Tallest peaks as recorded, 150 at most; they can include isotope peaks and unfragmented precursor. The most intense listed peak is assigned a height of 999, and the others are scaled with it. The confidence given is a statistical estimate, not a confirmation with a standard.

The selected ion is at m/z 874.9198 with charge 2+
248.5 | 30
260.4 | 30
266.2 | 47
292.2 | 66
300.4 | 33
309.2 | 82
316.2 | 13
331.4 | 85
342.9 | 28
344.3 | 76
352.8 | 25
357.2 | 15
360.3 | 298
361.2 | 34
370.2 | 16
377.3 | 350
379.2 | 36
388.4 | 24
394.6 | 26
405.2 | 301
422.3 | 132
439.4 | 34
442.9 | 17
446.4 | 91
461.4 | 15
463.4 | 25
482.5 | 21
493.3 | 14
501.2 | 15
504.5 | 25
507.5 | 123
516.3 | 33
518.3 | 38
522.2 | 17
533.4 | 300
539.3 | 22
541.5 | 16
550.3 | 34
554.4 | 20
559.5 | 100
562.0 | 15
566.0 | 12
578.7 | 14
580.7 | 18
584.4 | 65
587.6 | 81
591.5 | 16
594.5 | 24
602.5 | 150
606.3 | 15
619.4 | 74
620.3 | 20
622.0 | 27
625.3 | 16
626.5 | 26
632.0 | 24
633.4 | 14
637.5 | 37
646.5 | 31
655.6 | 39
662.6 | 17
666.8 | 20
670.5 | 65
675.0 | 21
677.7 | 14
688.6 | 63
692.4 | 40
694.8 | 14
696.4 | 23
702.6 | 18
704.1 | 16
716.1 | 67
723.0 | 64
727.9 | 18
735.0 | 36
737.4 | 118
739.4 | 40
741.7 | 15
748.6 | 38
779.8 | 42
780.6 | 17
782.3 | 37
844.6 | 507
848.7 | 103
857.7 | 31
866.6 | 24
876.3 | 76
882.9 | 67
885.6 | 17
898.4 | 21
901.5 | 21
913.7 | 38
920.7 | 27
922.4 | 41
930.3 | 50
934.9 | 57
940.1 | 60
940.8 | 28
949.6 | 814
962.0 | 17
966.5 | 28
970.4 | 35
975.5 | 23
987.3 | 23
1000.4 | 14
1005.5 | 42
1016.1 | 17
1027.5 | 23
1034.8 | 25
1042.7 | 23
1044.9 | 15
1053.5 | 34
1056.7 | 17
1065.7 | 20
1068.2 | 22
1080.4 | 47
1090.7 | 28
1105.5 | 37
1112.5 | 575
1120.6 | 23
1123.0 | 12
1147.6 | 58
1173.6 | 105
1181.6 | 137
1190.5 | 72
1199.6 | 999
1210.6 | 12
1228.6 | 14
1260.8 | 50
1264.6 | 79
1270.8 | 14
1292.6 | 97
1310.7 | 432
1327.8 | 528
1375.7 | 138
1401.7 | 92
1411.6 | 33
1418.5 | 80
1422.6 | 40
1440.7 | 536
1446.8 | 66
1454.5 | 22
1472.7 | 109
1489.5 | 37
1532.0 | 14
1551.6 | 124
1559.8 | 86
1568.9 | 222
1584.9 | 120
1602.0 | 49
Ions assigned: 260.4 (y2 +LK), 331.4 (y3 +A), 446.4 (y4 +D), 559.5 (y5 +I), 688.6 (y6 +E), 848.7 (y7 +C[Carbamidomethyl]), 949.6 (y8 +T), 1112.5 (y9 +Y), 1199.6 (y10 +S), 1327.8 (y11 +Q), 1440.7 (y12 +I), 1568.9 (y13 +Q), 309.2 (b2 +[Carbamyl]-HQ), 422.3 (b3 +I), 550.3 (b4 +Q), 637.5 (b5 +S), 901.5 (b7 +YT), 670.5 (y6-H2O), 1181.6 (y10-H2O), 1310.7 (y11-NH3), 292.2 (b2-NH3), 533.4 (b4-NH3), 619.4 (b5-H2O), 1173.6 (b9-NH3), 1401.7 (b11-NH3), 1472.7 (b12-NH3), 1584.9 (b13-H2O)
Match: [Carbamyl]-HQIQSYTC[Carbamidomethyl]EIDALK
Estimated confidence: 90%
PTMs: carbamylation on the N-terminus and carbamidomethylation on C8
Calculated monoisotopic mass: 1747.8199 Da
Precursor error: +2.9 ppm
Explained intensity: 51%
Bonds covered: 12 of 13
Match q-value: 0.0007
Protein: Desmin (DES, P17661)
Species: Homo sapiens

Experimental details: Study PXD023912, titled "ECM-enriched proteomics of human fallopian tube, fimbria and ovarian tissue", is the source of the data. The sample was taken from Homo sapiens. Conditions of this sample: material: fimbria; clinical group: healthy; extract: ECM-enriched fraction. The proteins were cleaved with trypsin. The experiment used Q Exactive as its mass spectrometer. Fragments were measured at unit resolution, so match them within 0.5 m/z.